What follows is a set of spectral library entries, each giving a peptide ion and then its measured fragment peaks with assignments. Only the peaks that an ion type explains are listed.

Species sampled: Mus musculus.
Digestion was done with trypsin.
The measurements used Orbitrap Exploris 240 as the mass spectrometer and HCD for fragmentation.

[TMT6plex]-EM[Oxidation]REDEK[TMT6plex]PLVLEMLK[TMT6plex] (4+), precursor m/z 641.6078
230.166 57 intact tag
331.213 27 a1
359.207 14 b1
376.270 100 y1
489.352 93 y2
534.950 15 b9^3
567.972 13 b10^3
605.666 10 b11^3
620.391 96 y3
625.607 100 parent-CH4SO^4
625.857 73 parent-CH4SO^4 M+1
648.681 13 b12^3
731.421 13 y4-H2O
749.430 85 y4
801.918 11 b9^2
829.505 13 y10^2
842.404 14 b5-CH4SO
851.452 9 b10^2
862.513 69 y5
961.580 16 y6
1171.711 17 y8
How sure: secure, 99%

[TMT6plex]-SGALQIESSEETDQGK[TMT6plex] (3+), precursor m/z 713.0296
189.084 5 int(ES-CO)
199.068 5 int(ES-H2O)
213.084 2 int(ET-H2O)
217.079 8 int(ES)
230.166 14 intact tag
231.094 2 int(ET)
241.078 3 int(EE-H2O)
242.146 2 int(LQ)
243.130 4 int(IE)
259.089 3 int(EE)
328.109 2 int(SEE-H2O)
346.119 2 int(SEE)
374.218 3 b2
376.270 12 y1
417.259 4 a3
433.290 38 y2
445.254 31 b3
530.342 5 a4
544.320 15 y3-NH3
558.336 41 b4
561.347 27 y3
658.399 10 a5
676.371 21 y4
686.392 100 b5
759.408 2 y5-H2O
771.480 4 a6
777.417 19 y5
782.448 2 b6-NH3
799.474 21 b6
888.447 4 y6-H2O
900.521 3 a7
906.458 10 y6
928.514 19 b7
987.552 2 a8
997.534 3 b8-H2O
1015.545 6 b8
1017.486 2 y7-H2O
1035.497 3 y7
1074.581 2 a9
1084.566 4 b9-H2O
1102.577 2 b9
1122.529 3 y8
1191.547 2 y9-H2O
1209.559 4 y9
1231.615 3 b10
How sure: secure, 99%

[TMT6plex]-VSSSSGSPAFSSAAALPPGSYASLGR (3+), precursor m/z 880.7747
120.079 31 imm. F
141.100 4 int(PA-CO)
169.095 9 int(PA)
175.116 3 y1
230.110 3 int(SAA)
230.167 4 intact tag
235.104 2 int(FS)
242.110 2 int(GSP)
316.161 5 int(PAF)
329.233 3 b1
403.191 3 int(SPAF)
432.250 2 y4
454.228 7 y9^2
502.754 12 y10^2
503.290 4 y5
590.326 5 b4
666.346 3 y6
677.356 7 b5
734.376 13 b6
753.375 3 y7
793.412 8 a7
803.396 19 b7-H2O
810.397 10 y8
821.406 66 b7
890.420 2 y9-NH3
907.448 16 y9
961.503 6 a9
986.488 10 y10-H2O
987.476 15 y10-NH3
989.493 47 b9
1004.498 100 y10
1108.563 3 a10
1117.581 11 y11
1136.559 8 b10
1188.617 8 y12
1223.593 2 b11
1259.653 7 y13
1452.692 2 b14
1523.725 3 b15
How sure: secure, 99%

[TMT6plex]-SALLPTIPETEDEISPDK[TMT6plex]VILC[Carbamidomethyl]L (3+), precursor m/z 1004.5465
133.041 7 imm. C(cam)
181.094 5 int(PT-H2O)
199.104 7 int(PT)
227.099 14 int(PE)
230.166 15 intact tag
231.093 3 int(ET)
245.073 4 int(ED)
274.117 12 y2-H2O
292.128 20 y2
310.135 6 int(PET-H2O)
317.197 4 b1
328.145 8 int(PET)
346.119 4 int(TED)
360.239 2 a2
388.233 14 b2
405.210 3 y3
457.185 6 int(PETE)
457.326 3 int(K[TMT6plex]V)
473.321 6 a3
475.159 3 int(ETED)
501.315 55 b3
570.335 7 int(PDK[TMT6plex])
570.408 5 int(K[TMT6plex]VI)
572.210 22 int(PETED)
586.403 7 a4
614.397 100 b4
657.366 9 int(SPDK[TMT6plex])
669.402 13 int(PDK[TMT6plex]V)
701.249 11 int(PETEDE)
711.448 3 b5
782.483 11 int(PDK[TMT6plex]VI)
784.498 5 a6
794.483 25 b6-H2O
812.494 39 b6
895.566 7 int(PDK[TMT6plex]VIL)
897.581 13 a7
907.566 17 b7-H2O
925.576 32 b7
974.609 6 y6
1186.685 16 y8
1273.716 11 y9
How sure: secure, 99%